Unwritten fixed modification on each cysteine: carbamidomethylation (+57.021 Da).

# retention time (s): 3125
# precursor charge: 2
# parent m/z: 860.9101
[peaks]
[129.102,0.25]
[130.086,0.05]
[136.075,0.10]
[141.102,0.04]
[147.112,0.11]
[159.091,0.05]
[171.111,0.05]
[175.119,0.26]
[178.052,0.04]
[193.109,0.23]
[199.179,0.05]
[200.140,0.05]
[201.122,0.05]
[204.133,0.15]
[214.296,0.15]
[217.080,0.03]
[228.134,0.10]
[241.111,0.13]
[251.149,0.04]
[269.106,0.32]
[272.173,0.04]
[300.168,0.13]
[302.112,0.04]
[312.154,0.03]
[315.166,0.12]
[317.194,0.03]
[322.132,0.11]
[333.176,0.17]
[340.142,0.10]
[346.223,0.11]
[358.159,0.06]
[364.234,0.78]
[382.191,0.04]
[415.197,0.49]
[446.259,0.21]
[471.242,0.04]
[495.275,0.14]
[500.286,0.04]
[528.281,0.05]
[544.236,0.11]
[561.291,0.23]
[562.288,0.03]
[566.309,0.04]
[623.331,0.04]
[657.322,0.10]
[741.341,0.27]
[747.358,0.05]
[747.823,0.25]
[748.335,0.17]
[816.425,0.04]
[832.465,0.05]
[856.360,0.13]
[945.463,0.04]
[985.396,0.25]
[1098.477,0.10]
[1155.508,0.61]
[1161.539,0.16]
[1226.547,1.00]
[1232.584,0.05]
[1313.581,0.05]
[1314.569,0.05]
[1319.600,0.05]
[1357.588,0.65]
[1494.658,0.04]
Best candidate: LLHMAGIEDCYTAAR (99%)
Formula: C73H117N21O23S2 | Calculated mass: 1719.8073 Da | Precursor mass error: -0.9 ppm | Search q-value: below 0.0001 | Observed mass: 1719.806 Da
Assigned peaks: 175.119 is y1, 317.194 is y3, 741.341 is y6, 856.360 is y7, 985.396 is y8, 1098.477 is y9, 1155.508 is y10, 1226.547 is y11, 1357.588 is y12, 1494.658 is y13, 747.823 is y13^2+, 364.234 is b3, 495.275 is b4, 566.309 is b5, 623.331 is b6, 300.168 is y3-NH3, 346.223 is b3-H2O, 199.179 is a2, 171.111 is internal GI, 241.111 is internal HM-CO, 251.149 is internal LH, 269.106 is internal HM, 340.142 is internal HMA, 358.159 is internal IED, 382.191 is internal LHM, 136.075 is Y immonium

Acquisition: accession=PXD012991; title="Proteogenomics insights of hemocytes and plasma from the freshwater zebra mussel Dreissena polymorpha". Biological source: Dreissena polymorpha. Proteins were subjected to digestion with trypsin. Instrument = Q Exactive.